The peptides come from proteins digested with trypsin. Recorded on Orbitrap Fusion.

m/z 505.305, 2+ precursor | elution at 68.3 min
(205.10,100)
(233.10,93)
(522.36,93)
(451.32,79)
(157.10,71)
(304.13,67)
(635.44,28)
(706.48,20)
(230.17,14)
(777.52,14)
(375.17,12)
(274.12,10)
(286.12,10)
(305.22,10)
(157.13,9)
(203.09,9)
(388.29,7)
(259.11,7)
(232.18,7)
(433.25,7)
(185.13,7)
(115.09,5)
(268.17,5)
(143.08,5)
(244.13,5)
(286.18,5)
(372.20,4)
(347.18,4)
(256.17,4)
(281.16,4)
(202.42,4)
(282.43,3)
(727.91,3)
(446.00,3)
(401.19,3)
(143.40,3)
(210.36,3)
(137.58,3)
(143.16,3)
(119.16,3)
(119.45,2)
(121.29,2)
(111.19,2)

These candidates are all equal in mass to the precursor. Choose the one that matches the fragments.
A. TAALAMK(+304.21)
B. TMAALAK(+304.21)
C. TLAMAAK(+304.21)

Select B (TMAALAK(+304.21)).

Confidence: confident
Matched peaks: 451.32 [y1]; 522.36 [y2]; 635.44 [y3]; 706.48 [y4]; 777.52 [y5]; 233.10 [b2]; 304.13 [b3]; 375.17 [b4]; 286.12 [b3-18]; 205.10 [a2]; 347.18 [a4]; 115.09 [AA-28 internal]; 143.08 [AA internal]; 157.13 [AL-28 internal]; 185.13 [AL internal]; 203.09 [MA internal]; 256.17 [AAL internal]; 274.12 [MAA internal]; 305.22 [cleaved tag]